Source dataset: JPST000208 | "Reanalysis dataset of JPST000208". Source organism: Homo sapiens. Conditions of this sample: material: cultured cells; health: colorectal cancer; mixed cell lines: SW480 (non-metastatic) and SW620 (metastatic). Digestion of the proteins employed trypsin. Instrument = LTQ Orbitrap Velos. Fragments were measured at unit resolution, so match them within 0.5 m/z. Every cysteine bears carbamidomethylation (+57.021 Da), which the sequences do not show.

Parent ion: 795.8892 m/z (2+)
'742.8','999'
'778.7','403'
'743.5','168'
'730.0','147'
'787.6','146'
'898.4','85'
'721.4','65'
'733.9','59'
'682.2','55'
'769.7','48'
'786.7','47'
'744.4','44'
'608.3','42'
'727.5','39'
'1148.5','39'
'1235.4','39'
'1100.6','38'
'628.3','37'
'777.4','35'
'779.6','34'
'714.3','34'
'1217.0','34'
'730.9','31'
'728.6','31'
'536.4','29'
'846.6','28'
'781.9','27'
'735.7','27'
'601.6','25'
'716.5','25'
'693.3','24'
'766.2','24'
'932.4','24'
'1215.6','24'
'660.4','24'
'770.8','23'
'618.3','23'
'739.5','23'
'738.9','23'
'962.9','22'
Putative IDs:
1. NIKSHLGNVHDQDN (0.99)
Calculated monoisotopic mass: 1589.7546 Da; Precursor mass error: +5.8 ppm; Matched intensity: 17%; Backbone bonds with an ion: 7 of 13; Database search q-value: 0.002; Protein match: PEST proteolytic signal-containing nuclear protein (PCNP, Q8WW12); Species: Homo sapiens; Measured neutral mass: 1589.764 Da
Ions assigned: 628.3 = y5; 727.5 = y6; 898.4 = y8; 1148.5 = y10; 1235.4 = y11; 618.3 = y11²⁺; 693.3 = b6; 1100.6 = b10; 1215.6 = b11; 846.6 = b8-H2O; 730.0 = b13²⁺ or y13-H2O²⁺